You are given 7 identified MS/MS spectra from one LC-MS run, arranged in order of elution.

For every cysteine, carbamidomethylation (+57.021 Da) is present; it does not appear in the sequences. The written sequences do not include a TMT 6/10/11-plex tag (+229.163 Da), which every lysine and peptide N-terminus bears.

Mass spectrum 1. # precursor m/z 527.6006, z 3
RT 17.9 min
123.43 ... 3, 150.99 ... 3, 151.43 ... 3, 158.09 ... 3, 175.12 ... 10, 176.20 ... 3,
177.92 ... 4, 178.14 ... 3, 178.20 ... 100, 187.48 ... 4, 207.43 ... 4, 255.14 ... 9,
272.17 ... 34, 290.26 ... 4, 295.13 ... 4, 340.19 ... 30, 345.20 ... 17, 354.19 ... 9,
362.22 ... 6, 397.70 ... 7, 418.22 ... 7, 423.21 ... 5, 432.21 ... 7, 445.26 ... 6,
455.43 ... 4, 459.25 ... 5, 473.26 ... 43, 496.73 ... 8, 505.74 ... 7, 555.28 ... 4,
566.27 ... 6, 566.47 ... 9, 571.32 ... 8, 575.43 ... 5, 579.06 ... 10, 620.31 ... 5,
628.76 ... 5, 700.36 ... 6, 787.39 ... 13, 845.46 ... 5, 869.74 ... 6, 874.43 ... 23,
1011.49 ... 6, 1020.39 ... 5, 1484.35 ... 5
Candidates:
- DQPHSSEVAEPR: firm
PTMs: only the fixed ones | Formula: C63[13C]4H106N19[15N]O24 | Precursor error: +0.4 ppm | Protein's organism: Mus musculus | Precursor neutral mass: 1579.780 Da
Assignments: 158.09 [y1-NH3] | 175.12 [y1] | 255.14 [y2-NH3] | 272.17 [y2] | 345.20 [b1] | 354.19 [b4²⁺] | 397.70 [b5²⁺] | 432.21 [b6-H2O²⁺] | 445.26 [a2] | 473.26 [b2] | 496.73 [b7-H2O²⁺] | 505.74 [b7²⁺] | 555.28 [b8²⁺] | 571.32 [y5] | 700.36 [y6] | 787.39 [y7] | 874.43 [y8] | 1011.49 [y9]

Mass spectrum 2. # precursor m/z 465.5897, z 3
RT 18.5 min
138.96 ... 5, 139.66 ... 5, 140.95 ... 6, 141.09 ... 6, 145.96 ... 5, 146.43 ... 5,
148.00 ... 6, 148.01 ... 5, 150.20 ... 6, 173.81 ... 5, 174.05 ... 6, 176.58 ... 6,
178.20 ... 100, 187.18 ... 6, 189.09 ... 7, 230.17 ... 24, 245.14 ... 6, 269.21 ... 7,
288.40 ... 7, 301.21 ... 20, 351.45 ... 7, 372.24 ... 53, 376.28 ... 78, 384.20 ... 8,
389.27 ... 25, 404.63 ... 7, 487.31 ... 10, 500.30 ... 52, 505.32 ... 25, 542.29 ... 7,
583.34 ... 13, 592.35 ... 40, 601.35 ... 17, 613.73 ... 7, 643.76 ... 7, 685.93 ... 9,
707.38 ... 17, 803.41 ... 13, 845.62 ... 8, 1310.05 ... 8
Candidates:
- AAQTSDSEK: firm
PTMs: only the fixed ones | Formula: C52[13C]8H101N13[15N]2O22 | Precursor error: +1.3 ppm | Protein's organism: Mus musculus | Precursor neutral mass: 1393.747 Da
Assignments: 189.09 [internal TS] | 230.17 [tag ion] | 301.21 [b1] | 372.24 [b2] | 376.28 [y1] | 487.31 [y2-H2O] | 500.30 [b3] | 505.32 [y2] | 583.34 [b4-H2O] | 592.35 [y3] | 601.35 [b4] | 707.38 [y4] | 803.41 [b6]

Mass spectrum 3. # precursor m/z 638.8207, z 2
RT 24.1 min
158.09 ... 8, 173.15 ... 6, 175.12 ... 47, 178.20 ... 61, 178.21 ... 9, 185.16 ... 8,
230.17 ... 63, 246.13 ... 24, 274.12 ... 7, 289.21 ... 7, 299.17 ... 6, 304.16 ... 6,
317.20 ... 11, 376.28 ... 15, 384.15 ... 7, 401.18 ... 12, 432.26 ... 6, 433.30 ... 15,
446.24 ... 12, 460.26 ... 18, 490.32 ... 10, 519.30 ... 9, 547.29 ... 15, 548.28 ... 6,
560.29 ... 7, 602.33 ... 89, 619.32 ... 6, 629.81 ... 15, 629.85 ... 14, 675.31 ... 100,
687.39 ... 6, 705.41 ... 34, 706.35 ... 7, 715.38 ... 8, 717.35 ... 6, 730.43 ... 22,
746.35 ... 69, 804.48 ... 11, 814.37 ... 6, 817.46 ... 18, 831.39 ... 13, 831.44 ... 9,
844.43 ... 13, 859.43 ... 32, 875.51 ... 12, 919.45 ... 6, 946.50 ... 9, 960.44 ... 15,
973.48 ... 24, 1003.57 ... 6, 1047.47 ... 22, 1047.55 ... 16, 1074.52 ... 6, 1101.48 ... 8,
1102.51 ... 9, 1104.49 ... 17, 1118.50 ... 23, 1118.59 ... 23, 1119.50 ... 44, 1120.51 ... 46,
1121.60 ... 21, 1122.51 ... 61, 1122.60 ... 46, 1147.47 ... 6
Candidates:
- SENDALNER: firm
PTMs: only the fixed ones | Formula: C48[13C]4H86N15[15N]O21 | Precursor error: +0.8 ppm | Protein's organism: Mus musculus | Precursor neutral mass: 1275.627 Da
Assignments: 158.09 [y1-NH3] | 175.12 [y1] | 230.17 [tag ion] | 289.21 [a1] | 299.17 [internal ALN] | 304.16 [y2] | 317.20 [b1] | 401.18 [y3-NH3] | 446.24 [b2] | 560.29 [b3] | 602.33 [y5] | 629.81 [precursor-H2O²⁺] | 675.31 [b4] | 717.35 [y6] | 746.35 [b5] | 814.37 [y7-NH3] | 831.39 [y7] | 831.44 [a6] | 859.43 [b6] | 960.44 [y8] | 973.48 [b7] | 1074.52 [a8] | 1102.51 [b8]
Probably mixed in: TESPAEGK (2+), giving 376.28 [y1] | 433.30 [y2] | 460.26 [b2] | 547.29 [b3] | 715.38 [b5] | 730.43 [y5] | 817.46 [y6] | 844.43 [b6] | 946.50 [y7]

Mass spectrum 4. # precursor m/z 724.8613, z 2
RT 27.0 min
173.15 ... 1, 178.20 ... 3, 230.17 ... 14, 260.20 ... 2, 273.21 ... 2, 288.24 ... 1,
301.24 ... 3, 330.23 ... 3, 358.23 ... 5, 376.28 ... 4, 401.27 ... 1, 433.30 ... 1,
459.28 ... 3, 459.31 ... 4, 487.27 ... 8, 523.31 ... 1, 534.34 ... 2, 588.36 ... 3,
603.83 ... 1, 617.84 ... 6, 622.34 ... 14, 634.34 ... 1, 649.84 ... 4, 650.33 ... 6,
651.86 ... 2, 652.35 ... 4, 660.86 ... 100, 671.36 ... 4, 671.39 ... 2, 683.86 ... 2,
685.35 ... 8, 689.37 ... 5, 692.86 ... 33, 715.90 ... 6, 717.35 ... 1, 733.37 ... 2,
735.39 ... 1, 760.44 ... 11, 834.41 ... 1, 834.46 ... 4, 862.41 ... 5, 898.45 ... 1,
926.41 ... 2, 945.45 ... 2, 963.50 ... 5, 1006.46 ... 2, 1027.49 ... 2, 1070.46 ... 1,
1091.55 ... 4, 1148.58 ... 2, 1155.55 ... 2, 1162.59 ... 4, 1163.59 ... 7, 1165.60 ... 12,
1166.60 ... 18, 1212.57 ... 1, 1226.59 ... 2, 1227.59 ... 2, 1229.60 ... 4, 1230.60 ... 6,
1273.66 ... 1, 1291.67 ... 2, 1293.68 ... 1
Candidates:
- QEYM(+15.99)EM(+15.99)K: good
PTMs: oxidation on M4 and oxidation on M6 | Formula: C56[13C]8H103N11[15N]2O20S2 | Precursor error: -0.9 ppm | Protein's organism: Mus musculus | Precursor neutral mass: 1447.708 Da
Assignments: 230.17 [tag ion] | 330.23 [a1] | 358.23 [b1] | 376.28 [y1] | 459.28 [a2] | 459.31 [y2-CH4SO] | 487.27 [b2] | 523.31 [y2] | 588.36 [y3-CH4SO] | 622.34 [a3] | 634.34 [y3-H2O] | 650.33 [b3] | 652.35 [y3] | 692.86 [precursor-CH4SO²⁺] | 733.37 [b4-CH4SO] | 735.39 [y4-CH4SO] | 862.41 [b5-CH4SO] | 898.45 [y5-CH4SO] | 926.41 [b5] | 1027.49 [y6-CH4SO]

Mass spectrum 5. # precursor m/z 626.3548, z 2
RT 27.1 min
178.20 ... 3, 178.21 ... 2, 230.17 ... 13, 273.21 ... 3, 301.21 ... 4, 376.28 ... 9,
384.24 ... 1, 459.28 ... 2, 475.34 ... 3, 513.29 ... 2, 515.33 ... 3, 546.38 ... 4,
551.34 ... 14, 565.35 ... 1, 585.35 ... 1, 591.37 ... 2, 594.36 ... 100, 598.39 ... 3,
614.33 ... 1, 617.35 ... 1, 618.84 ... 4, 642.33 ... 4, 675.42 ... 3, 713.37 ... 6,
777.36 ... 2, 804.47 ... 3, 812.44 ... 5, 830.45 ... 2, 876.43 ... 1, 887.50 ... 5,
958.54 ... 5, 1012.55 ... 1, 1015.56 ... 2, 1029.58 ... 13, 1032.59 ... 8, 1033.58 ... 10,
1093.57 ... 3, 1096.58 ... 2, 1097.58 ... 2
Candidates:
- AM(+15.99)EEAVK: good
PTMs: oxidation on M2 | Formula: C48[13C]8H96N10[15N]2O17S | Precursor error: +0.3 ppm | Protein's organism: Mus musculus | Precursor neutral mass: 1250.695 Da
Assignments: 230.17 [tag ion] | 273.21 [a1] | 301.21 [b1] | 376.28 [y1] | 384.24 [b2-CH4SO] | 475.34 [y2] | 513.29 [b3-CH4SO] | 546.38 [y3] | 594.36 [precursor-CH4SO²⁺] | 617.35 [precursor-H2O²⁺] | 642.33 [b4-CH4SO] | 675.42 [y4] | 713.37 [b5-CH4SO] | 777.36 [b5] | 804.47 [y5] | 812.44 [b6-CH4SO] | 876.43 [b6] | 887.50 [y6-CH4SO]

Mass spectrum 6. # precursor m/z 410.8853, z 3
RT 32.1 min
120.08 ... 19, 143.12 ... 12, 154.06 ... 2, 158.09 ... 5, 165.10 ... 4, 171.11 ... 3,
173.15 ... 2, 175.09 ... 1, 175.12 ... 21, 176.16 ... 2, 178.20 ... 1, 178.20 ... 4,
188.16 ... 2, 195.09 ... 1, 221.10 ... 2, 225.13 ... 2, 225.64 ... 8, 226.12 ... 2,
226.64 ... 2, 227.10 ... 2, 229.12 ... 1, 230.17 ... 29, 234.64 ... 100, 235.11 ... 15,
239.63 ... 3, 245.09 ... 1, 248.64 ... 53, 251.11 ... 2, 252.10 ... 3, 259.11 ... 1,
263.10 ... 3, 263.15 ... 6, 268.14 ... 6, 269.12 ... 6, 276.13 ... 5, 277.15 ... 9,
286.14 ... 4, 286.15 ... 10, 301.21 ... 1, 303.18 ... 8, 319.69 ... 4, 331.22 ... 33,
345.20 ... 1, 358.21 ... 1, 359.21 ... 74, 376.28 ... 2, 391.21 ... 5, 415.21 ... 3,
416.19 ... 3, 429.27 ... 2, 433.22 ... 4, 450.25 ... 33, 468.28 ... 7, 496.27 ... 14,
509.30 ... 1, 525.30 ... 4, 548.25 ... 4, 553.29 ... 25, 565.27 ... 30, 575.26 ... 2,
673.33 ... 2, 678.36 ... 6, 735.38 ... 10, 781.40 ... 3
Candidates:
- EHGLDFQR: firm
PTMs: only the fixed ones | Formula: C51[13C]4H84N15[15N]O16 | Precursor error: -1.2 ppm | Protein's organism: Mus musculus | Precursor neutral mass: 1229.634 Da
Assignments: 120.08 [imm F] | 143.12 [internal GL-CO] | 158.09 [y1-NH3] | 171.11 [internal GL] | 175.12 [y1] | 195.09 [internal HG] | 229.12 [internal LD] | 230.17 [tag ion] | 235.11 [internal DF-CO] | 239.63 [b2-H2O²⁺] | 248.64 [b2²⁺] | 263.10 [internal DF] | 276.13 [internal FQ] | 277.15 [b3²⁺] | 286.14 [internal GLD] | 286.15 [y2-NH3] | 303.18 [y2] | 331.22 [a1] | 359.21 [b1] | 391.21 [b5²⁺] | 433.22 [y3-NH3] | 450.25 [y3] | 468.28 [a2] | 496.27 [b2] | 525.30 [a3] | 548.25 [y4-NH3] | 553.29 [b3] | 565.27 [y4] | 678.36 [y5] | 735.38 [y6] | 781.40 [b5]

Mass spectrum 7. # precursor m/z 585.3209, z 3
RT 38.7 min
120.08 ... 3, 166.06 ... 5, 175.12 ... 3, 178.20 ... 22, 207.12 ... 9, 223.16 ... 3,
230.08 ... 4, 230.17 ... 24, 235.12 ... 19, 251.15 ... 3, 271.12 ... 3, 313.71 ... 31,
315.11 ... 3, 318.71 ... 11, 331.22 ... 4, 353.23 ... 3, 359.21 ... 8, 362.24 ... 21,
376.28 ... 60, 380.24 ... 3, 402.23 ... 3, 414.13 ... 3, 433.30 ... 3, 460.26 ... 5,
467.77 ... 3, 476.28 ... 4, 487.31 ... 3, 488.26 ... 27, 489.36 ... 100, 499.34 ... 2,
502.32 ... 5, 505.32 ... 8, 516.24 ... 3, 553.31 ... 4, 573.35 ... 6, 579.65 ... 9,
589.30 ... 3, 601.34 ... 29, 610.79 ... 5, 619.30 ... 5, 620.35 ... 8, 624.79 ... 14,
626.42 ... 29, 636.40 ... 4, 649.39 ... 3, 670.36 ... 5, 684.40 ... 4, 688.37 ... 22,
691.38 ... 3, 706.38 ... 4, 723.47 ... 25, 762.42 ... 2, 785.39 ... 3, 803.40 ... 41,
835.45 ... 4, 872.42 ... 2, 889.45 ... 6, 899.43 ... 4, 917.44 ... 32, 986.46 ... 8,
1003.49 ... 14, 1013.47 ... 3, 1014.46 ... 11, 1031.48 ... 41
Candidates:
- EEISDNNPHLK: firm
PTMs: only the fixed ones | Formula: C70[13C]8H126N18[15N]2O25 | Precursor error: -0.2 ppm | Protein's organism: Mus musculus | Precursor neutral mass: 1752.941 Da
Assignments: 207.12 [internal PH-CO] | 223.16 [internal HL-CO] | 230.08 [internal DN] | 230.17 [tag ion] | 235.12 [internal PH] | 251.15 [internal HL] | 313.71 [y3²⁺] | 331.22 [a1] | 359.21 [b1] | 362.24 [y4²⁺] | 376.28 [y1] | 460.26 [a2] | 467.77 [y6-NH3²⁺] | 476.28 [y6²⁺] | 488.26 [b2] | 489.36 [y2] | 573.35 [a3] | 579.65 [precursor-NH3³⁺] | 601.34 [b3] | 624.79 [b9-NH3²⁺] | 626.42 [y3] | 670.36 [b4-H2O] | 688.37 [b4] | 723.47 [y4] | 785.39 [b5-H2O] | 803.40 [b5] | 889.45 [a6] | 899.43 [b6-H2O] | 917.44 [b6] | 1003.49 [a7] | 1013.47 [b7-H2O] | 1014.46 [b7-NH3] | 1031.48 [b7]

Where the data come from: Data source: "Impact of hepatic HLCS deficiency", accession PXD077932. This sample is of Mus musculus origin. Sample details: run type: fraction series; material: liver; genotype: Hlcs floxed; time: 24 h fasted; tmt mix: eGFP-injected control and iCre-injected Hlcs liver knockout; fraction: 22. enzyme=trypsin. Fragment spectra were generated by HCD and measured on Orbitrap Fusion Lumos.